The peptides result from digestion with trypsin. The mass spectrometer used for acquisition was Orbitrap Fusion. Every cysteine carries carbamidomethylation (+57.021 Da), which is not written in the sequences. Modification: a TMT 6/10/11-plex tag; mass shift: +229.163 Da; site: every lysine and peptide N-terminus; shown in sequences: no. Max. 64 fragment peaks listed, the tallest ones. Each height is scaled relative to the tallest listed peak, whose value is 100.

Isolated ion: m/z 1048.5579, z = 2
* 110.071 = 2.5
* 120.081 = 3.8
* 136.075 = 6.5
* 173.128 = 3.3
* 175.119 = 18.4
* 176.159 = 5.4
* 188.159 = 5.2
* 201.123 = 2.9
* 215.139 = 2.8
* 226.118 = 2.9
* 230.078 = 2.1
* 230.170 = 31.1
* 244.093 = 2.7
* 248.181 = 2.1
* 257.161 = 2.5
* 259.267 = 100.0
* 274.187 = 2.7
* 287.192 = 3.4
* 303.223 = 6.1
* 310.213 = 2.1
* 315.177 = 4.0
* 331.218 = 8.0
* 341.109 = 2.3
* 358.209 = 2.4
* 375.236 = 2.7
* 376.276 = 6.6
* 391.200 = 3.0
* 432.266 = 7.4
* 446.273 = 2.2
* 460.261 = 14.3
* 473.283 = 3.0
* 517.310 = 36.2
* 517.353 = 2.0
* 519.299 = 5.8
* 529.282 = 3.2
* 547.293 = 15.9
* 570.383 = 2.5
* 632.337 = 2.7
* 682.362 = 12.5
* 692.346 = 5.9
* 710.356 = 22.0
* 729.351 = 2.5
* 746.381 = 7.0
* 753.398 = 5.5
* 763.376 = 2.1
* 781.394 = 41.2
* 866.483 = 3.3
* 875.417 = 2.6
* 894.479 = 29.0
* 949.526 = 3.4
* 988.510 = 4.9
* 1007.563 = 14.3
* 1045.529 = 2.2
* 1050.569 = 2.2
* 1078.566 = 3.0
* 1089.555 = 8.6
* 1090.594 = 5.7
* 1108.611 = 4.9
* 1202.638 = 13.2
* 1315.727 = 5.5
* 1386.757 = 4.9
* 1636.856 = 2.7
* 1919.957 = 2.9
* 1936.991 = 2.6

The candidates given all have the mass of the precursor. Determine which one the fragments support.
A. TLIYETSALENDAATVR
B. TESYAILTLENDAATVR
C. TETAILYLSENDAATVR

Answer: B

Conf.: almost certain, 99%
Labelled peaks: 136.075: imm Y, 173.128: internal TV-CO, 175.119: y1, 201.123: internal TV, 215.139: internal LT, 230.078: internal ND, 230.170: whole tag, 244.093: internal EN, 257.161: y2-NH3, 274.187: y2, 303.223: a1, 331.218: b1, 358.209: y3-NH3, 375.236: y3, 432.266: a2, 446.273: y4, 460.261: b2, 517.310: y5, 519.299: a3, 529.282: b3-H2O, 547.293: b3, 632.337: y6, 682.362: a4, 692.346: b4-H2O, 710.356: b4, 729.351: y7-NH3, 746.381: y7, 753.398: a5, 763.376: b5-H2O, 781.394: b5, 866.483: a6, 875.417: y8, 894.479: b6, 988.510: y9, 1007.563: b7, 1089.555: y10, 1090.594: b8-H2O, 1108.611: b8, 1202.638: y11, 1315.727: y12, 1386.757: y13, 1636.856: y15